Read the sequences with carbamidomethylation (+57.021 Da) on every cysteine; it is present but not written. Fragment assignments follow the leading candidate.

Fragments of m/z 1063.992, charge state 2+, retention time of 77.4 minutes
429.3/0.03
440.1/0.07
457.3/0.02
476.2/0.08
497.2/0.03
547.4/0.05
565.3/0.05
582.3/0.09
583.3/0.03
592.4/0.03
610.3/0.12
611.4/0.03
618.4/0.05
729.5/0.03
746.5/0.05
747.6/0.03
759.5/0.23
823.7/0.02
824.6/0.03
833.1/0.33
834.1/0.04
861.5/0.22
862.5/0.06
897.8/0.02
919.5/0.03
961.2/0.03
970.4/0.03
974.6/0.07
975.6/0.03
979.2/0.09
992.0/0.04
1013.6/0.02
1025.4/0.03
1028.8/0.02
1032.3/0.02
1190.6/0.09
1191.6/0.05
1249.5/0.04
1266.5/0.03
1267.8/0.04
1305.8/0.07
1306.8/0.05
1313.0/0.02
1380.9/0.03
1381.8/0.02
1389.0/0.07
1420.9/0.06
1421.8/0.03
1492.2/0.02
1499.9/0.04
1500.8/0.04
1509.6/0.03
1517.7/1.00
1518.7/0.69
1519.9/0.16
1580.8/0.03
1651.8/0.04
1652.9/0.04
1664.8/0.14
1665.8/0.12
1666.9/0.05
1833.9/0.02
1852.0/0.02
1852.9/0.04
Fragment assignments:
mz,ion
476.2,y4
547.4,y5 +A
618.4,y6 +A
746.5,y7 +Q
861.5,y8 +D
974.6,y9 +I
1190.6,y11 +ES
1305.8,y12 +D
1517.7,y14 +PD
759.5,y14^2
1664.8,y15 +F
833.1,y15^2
979.2,y17^2 +YE
610.3,b5
1266.5,b11
1509.6,b13 +DQ
1580.8,b14 +A
1651.8,b15 +A
1852.0,b17 +TV
729.5,y7-NH3
1499.9,y14-H2O
592.4,b5-H2O
919.5,b8-H2O
1833.9,b17-H2O
582.3,a5
611.4,b5+i
747.6,y7+i
862.5,y8+i
975.6,y9+i
1191.6,y11+i
1306.8,y12+i
1518.7,y14+i
1652.9,b15+i
1665.8,y15+i
Plausible peptides:
1. GIYEFPDDESIDQAATVEK - 0.99
Formula: C93H139N21O36; Explained intensity: 78%; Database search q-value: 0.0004; Protein's organism: Mesomycoplasma hyopneumoniae; Measured neutral mass: 2125.969 Da

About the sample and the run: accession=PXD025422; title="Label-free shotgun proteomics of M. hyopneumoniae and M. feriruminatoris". Species in the dataset: Mesomycoplasma hyopneumoniae 232 and Mycoplasma feriruminatoris. Recorded for this sample: strain: 232; material: cells; medium: Hayflick medium without glucose with 0.5% sodium pyruvate; time: 48 h growth. Digest: trypsin. MS/MS on LTQ Orbitrap Velos, fragmentation by CID. Fragments were measured at unit resolution, so match them within 0.5 m/z.